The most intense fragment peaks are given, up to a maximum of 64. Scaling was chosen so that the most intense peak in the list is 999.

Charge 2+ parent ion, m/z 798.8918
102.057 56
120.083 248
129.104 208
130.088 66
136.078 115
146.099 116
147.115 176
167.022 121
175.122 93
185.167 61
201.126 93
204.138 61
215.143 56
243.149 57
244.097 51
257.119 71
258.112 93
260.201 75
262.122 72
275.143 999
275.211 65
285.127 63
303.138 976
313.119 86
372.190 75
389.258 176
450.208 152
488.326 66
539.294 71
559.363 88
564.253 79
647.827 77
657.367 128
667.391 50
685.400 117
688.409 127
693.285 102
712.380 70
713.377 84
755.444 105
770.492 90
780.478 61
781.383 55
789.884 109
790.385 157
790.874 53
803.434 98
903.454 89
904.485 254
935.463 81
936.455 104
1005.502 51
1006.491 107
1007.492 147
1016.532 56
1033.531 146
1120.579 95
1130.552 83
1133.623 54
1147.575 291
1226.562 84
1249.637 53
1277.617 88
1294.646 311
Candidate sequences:
1. [Delta:H(2)C(2)]-EFFNETDEAVNKK	90%
PTMs: an acetaldehyde adduct on the N-terminus
Theoretical neutral mass: 1595.7468 Da
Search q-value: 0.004
Taxon: Brochothrix thermosphacta
Measured neutral mass: 1595.769 Da
Order not fixed by the main ion series: E1-F2
Fragment annotation:
147.115  y1
275.211  y2
389.258  y3
488.326  y4
559.363  y5
688.409  y6
803.434  y7
904.485  y8
1033.531  y9
1147.575  y10
1294.646  y11
647.827  y11++
303.138  b2
450.208  b3
564.253  b4
129.104  y1-H2O
130.088  y1-NH3
1130.552  y10-NH3
1277.617  y11-NH3
285.127  b2-H2O
275.143  a2
789.884  prec-H2O++
790.385  prec-NH3++
243.149  int NK
244.097  int NE
262.122  int FN
102.057  imm(E)
120.083  imm(F)

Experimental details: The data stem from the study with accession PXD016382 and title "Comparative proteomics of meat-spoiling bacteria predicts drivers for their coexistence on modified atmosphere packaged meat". For digestion, trypsin was used. Acquisition details: instrument Q Exactive HF-X, fragmentation HCD.